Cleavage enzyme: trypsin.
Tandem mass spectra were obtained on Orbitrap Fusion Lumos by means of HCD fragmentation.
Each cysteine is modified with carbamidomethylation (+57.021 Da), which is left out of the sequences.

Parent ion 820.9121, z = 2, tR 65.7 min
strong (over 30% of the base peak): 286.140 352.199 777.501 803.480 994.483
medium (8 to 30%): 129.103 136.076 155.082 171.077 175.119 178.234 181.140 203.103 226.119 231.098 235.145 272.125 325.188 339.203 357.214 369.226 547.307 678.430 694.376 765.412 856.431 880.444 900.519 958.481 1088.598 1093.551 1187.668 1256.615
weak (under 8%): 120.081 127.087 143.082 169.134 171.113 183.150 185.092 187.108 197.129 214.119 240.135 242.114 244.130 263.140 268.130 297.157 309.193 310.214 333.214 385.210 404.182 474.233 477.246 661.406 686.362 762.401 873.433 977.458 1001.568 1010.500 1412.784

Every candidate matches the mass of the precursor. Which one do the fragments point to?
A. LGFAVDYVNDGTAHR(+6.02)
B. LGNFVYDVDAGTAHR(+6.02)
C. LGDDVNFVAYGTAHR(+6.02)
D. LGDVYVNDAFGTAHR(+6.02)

Answer: D, LGDVYVNDAFGTAHR(+6.02). Matches among the b and y ions: 3 for A, 4 for B, 4 for C and 11 for D.

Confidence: 99%
Peak labels: y(9) 994.48 | b(3) 286.14 | y(10) 1093.55 | y(7) 765.41 | y(11) 1256.62 | a(4) 357.21 | y(8) 880.44 | y(6) 694.38 | y(5) 547.31 | internal GDV 272.13 | Y immonium 136.08 | y(1) 181.14 | b(4) 385.21 | y(9)-NH3 977.46 | F immonium 120.08 | b(2) 171.11 | b(3)-H2O 268.13